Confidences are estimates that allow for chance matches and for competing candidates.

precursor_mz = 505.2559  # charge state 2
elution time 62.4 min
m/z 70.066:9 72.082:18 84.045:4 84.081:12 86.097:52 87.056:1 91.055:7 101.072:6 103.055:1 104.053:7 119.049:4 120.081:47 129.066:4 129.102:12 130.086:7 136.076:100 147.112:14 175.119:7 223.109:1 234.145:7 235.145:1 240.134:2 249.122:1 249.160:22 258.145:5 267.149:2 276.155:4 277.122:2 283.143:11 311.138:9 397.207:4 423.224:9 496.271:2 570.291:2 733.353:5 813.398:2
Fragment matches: 136.08: immonium Y; 86.10: immonium L/I; 120.08: immonium F; 249.16: a2+; 147.11: y1+; 84.08: immonium K-NH3; 129.10: y1-H2O+; 283.14: YF-CO internal; 311.14: YF internal; 423.22: y3+; 130.09: y1-NH3+; 733.35: y5+; 258.15: y2-H2O+; 276.16: y2+; 84.05: immonium E-H2O; 570.29: y4+
Peptide candidates:
1) YIYFFEK (prob. 0.99)
Modified residues: none; Theoretical neutral mass: 1008.4957 Da; Error: +1.6 ppm; Share of listed intensity explained: 78%; Cleavages seen: 5 of 6; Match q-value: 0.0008; Neutral mass: 1008.497 Da

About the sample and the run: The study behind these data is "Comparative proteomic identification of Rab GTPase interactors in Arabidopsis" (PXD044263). The sample material stems from Arabidopsis thaliana. Recorded for this sample: strain: Col-0; material: roots; treatment: naphthyl acetic acid; dose: 5 µM; time: 3 days after treatment (17 days growth); medium: 0.3x Murashige and Skoog, 1% sucrose, liquid; extract: anti-GFP co-immunoprecipitation of crosslinked microsomes. Proteolytic enzyme: trypsin. Acquisition was done on Q Exactive.